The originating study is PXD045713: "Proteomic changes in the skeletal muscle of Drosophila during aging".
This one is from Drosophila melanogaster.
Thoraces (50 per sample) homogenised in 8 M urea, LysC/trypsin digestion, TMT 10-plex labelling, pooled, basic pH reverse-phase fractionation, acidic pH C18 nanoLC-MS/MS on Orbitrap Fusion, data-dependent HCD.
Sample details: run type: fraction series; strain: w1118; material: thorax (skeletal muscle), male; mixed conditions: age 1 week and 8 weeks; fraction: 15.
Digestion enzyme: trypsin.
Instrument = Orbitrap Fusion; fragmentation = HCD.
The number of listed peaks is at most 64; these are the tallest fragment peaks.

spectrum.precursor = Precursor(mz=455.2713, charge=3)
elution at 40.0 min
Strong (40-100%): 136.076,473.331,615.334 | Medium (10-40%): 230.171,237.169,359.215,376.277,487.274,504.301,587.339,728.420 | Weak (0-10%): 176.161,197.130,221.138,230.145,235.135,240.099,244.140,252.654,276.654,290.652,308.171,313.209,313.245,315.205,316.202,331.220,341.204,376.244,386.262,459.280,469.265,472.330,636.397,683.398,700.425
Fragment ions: 376.277 [y1 +K[+229.1629]] | 473.331 [y2 +P] | 237.169 [y2^2] | 636.397 [y3 +Y] | 359.215 [b1 +[+229.1629]-E] | 487.274 [b2 +Q] | 615.334 [b3 +Q] | 728.420 [b4 +L] | 469.265 [b2-H2O] | 331.220 [a1] | 459.280 [a2] | 587.339 [a3] | 700.425 [a4] | 136.076 [Y immonium] | 230.171 [tag ion]
Proposed sequence: [+229.1629]-EQQLYPK[+229.1629] - 99%
Mass error: +0.6 ppm
Intensity explained: 81%
Measured neutral mass: 1362.792 Da